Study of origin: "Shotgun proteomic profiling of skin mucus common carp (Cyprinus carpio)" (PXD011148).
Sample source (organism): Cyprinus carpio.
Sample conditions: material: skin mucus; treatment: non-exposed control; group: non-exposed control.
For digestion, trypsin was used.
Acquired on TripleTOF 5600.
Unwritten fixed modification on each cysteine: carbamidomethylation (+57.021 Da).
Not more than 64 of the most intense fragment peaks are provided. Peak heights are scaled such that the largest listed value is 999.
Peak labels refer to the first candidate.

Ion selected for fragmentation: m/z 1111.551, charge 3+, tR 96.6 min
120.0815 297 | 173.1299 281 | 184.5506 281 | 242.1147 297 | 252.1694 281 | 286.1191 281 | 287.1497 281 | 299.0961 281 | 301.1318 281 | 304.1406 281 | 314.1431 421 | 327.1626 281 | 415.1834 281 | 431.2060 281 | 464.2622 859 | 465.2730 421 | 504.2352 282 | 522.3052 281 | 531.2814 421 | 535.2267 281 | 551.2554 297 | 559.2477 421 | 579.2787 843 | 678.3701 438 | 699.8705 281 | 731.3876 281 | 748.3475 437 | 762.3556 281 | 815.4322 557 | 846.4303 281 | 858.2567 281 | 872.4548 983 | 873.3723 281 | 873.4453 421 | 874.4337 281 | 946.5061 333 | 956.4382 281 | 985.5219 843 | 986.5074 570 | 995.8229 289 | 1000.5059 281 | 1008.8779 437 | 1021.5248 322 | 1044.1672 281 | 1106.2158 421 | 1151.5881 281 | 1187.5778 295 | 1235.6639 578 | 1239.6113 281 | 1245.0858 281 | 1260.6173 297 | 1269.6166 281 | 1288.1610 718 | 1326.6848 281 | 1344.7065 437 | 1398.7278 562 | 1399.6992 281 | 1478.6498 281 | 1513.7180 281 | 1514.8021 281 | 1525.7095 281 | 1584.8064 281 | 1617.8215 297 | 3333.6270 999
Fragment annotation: 464.26 = y4, 579.28 = y5 +D, 678.37 = y6 +V, 872.45 = y8 +GH, 985.52 = y9 +L, 1235.66 = y11 +HL, 1398.73 = y12 +Y, 699.87 = y12++, 1187.58 = b12, 1399.70 = y24-H2O++, 242.11 = internal-SGP, 120.08 = immonium F
Best hit: GFSGPAELSNNIFKELDDYHLLGHVDAAFR (90%)
Modified residues: none | Monoisotopic mass: 3331.6262 Da | Matched intensity: 27% | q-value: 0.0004 | Neutral mass: 3331.631 Da | Residues the ladder does not order: G1-I12, F13-D18, H20-L21, G23-H24, A27-R30